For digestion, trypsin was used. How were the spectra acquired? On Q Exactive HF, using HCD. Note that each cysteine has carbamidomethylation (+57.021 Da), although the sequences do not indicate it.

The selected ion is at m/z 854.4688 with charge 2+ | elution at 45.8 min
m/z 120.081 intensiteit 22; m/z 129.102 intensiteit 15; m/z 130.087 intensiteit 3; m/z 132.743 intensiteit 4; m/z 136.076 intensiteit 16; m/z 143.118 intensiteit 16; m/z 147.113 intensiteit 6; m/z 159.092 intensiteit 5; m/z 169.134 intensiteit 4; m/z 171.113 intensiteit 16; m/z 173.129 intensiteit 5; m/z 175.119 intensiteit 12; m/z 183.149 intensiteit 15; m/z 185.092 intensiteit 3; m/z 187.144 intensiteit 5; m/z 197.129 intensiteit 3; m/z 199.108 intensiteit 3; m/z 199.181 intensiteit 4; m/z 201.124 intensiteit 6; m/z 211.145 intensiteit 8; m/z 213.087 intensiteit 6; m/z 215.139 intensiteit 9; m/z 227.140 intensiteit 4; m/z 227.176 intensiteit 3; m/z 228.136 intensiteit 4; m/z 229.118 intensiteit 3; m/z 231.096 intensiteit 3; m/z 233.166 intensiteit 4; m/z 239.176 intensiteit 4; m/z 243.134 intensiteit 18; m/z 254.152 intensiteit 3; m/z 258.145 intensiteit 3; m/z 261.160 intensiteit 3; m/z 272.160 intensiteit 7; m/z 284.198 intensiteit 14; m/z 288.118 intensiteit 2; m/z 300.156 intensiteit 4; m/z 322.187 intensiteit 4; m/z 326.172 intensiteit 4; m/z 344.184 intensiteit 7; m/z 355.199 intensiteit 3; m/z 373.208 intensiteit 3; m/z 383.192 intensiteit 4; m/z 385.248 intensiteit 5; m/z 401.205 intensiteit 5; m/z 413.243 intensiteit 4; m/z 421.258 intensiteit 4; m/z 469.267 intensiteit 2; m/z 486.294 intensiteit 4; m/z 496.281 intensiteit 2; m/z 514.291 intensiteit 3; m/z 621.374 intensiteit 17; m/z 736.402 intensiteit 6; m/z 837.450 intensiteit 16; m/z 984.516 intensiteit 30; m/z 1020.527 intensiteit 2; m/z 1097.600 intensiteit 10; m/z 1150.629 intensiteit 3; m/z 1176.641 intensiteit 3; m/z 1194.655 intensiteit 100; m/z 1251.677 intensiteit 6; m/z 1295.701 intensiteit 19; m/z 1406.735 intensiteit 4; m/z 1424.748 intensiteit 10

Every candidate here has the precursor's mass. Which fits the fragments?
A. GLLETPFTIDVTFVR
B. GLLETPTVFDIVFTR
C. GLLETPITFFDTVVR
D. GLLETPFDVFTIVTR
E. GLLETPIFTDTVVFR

GLLETPIFTDTVVFR, choice E.

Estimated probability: 99%
Ions assigned: {"175.119": "y1", "322.187": "y2", "421.258": "y3", "621.374": "y5", "736.402": "y6", "837.450": "y7", "984.516": "y8", "1097.600": "y9", "1194.655": "y10", "1295.701": "y11", "1424.748": "y12", "171.113": "b2", "284.198": "b3", "413.243": "b4", "514.291": "b5", "1176.641": "y10-H2O", "1406.735": "y12-H2O", "496.281": "b5-H2O", "143.118": "a2", "385.248": "a4", "486.294": "a5", "173.129": "internal TV-CO", "183.149": "internal PI-CO", "199.108": "internal TP", "199.181": "internal LL-CO", "201.124": "internal TV", "211.145": "internal PI", "213.087": "internal ET-H2O", "215.139": "internal LE-CO", "227.176": "internal LL", "231.096": "internal ET", "233.166": "internal IF-CO", "243.134": "internal LE", "261.160": "internal IF", "326.172": "internal LET-H2O", "344.184": "internal LET", "120.081": "Imm-F"}